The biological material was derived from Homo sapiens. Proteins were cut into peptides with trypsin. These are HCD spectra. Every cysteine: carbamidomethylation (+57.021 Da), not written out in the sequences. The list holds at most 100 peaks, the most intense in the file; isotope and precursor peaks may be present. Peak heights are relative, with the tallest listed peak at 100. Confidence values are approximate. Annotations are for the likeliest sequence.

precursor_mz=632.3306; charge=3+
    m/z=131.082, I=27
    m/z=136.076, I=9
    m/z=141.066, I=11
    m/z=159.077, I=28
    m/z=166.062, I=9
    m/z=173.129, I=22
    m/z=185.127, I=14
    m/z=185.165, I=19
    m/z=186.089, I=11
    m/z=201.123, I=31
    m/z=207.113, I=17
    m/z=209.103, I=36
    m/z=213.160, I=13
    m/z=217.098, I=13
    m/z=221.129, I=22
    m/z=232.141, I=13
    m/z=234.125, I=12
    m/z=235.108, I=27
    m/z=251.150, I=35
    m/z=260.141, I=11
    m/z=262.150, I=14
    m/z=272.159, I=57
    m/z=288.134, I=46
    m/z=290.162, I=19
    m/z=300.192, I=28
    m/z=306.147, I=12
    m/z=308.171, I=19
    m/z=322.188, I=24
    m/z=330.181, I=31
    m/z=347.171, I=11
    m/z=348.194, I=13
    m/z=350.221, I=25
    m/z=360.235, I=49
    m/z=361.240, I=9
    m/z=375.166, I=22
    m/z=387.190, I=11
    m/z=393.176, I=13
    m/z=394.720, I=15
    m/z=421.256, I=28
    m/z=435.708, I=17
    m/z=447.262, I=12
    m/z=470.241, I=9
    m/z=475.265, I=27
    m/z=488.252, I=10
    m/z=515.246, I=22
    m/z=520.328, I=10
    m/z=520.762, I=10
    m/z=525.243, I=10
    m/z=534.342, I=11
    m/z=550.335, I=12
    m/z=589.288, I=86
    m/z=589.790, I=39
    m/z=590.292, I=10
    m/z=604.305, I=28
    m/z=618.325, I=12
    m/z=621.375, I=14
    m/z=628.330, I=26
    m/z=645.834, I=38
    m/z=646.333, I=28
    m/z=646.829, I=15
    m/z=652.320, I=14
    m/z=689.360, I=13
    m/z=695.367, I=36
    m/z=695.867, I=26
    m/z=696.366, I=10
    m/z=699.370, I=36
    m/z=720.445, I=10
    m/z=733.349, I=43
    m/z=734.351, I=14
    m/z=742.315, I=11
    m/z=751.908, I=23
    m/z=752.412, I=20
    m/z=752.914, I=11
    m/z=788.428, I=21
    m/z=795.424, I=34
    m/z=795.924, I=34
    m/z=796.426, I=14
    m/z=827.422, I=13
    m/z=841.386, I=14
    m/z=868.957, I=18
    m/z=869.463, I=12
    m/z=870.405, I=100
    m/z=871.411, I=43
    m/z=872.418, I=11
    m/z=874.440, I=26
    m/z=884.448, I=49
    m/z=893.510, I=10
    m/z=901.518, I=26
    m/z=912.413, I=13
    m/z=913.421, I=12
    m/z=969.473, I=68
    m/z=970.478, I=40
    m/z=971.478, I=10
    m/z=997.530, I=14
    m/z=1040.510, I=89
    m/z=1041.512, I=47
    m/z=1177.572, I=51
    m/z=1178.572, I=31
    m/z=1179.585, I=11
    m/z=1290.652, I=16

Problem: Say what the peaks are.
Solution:
  360.235 y3
  475.265 y4
  604.305 y5
  733.349 y6
  870.405 y7
  435.708 y7^2+
  969.473 y8
  1040.510 y9
  520.762 y9^2+
  1177.572 y10
  589.288 y10^2+
  1290.652 y11
  645.834 y11^2+
  695.367 y12^2+
  751.908 y13^2+
  795.424 y14^2+
  868.957 y15^2+
  159.077 b2
  306.147 b3
  393.176 b4
  141.066 b2-H2O
  288.134 b3-H2O
  375.166 b4-H2O
  488.252 b5-H2O
  131.082 a2
  173.129 int SL-CO
  185.165 int LV-CO
  201.123 int SL
  207.113 int FS-CO
  209.103 int HA
  213.160 int LV
  217.098 int FS-H2O
  235.108 int FS
  251.150 int IH
  300.192 int SLV
  308.171 int HAV
  322.188 int IHA
  330.181 int FSL-H2O
  348.194 int FSL
  350.221 int VIH
  421.256 int VIHA
  447.262 int FSLV
  361.240 y3 isotope
  589.790 y10^2+ isotope
  590.292 y10^2+ 2nd isotope
  646.333 y11^2+ isotope
  646.829 y11^2+ 2nd isotope
  695.867 y12^2+ isotope
  696.366 y12^2+ 2nd isotope
  734.351 y6 isotope
  752.412 y13^2+ isotope
  752.914 y13^2+ 2nd isotope
  795.924 y14^2+ isotope
  796.426 y14^2+ 2nd isotope
  869.463 y15^2+ isotope
  871.411 y7 isotope
  872.418 y7 2nd isotope
  970.478 y8 isotope
  971.478 y8 2nd isotope
  1041.512 y9 isotope
  1178.572 y10 isotope
  1179.585 y10 2nd isotope

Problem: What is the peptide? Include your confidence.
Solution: {"GTFSLVIHAVHEEDRGK": "high, 99%"}